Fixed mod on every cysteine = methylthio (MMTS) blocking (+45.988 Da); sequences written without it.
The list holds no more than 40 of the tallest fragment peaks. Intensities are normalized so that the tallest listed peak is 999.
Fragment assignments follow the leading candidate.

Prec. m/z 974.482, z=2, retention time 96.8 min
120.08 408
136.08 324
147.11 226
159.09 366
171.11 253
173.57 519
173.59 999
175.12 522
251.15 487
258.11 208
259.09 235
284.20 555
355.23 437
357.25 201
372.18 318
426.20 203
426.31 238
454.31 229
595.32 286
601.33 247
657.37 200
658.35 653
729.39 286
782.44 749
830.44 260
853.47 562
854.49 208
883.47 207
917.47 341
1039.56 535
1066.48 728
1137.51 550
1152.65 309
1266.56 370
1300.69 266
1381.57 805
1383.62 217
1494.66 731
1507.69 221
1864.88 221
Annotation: 175.12 (y1 +R), 601.33 (y5), 658.35 (y6 +G), 729.39 (y7 +A), 830.44 (y8 +T), 917.47 (y9 +S), 1066.48 (y10 +C), 1137.51 (y11 +A), 1266.56 (y12 +E), 1381.57 (y13 +D), 1494.66 (y14 +L), 171.11 (b2 +GI), 284.20 (b3 +L), 355.23 (b4 +A), 454.31 (b5 +V), 426.31 (a5)
Leading candidate: GILAVLDEACSTAGPITDR
Probability: 99%
Lower-ranked matches: n/a
Formula: C81H138N22O29S2 | Cleavages seen: 14 of 18 | Protein match: Unconventional myosin-Ig (Myo1g, Q5SUA5) | Location: 469-487 | Organism: Mus musculus | Observed mass: 1946.949 Da

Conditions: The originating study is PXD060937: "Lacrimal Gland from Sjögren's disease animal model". The biological material was derived from Mus musculus. Sample details: material: lacrimal gland; strain: NOR/LtJ (NOD-derived); health: Sjögren's disease model (dry eye); time: 38 weeks of age; extract: urea lysate, S-Trap tryptic digest. The protease here was trypsin. Spectra were acquired by HCD fragmentation; the instrument was Orbitrap Fusion ETD.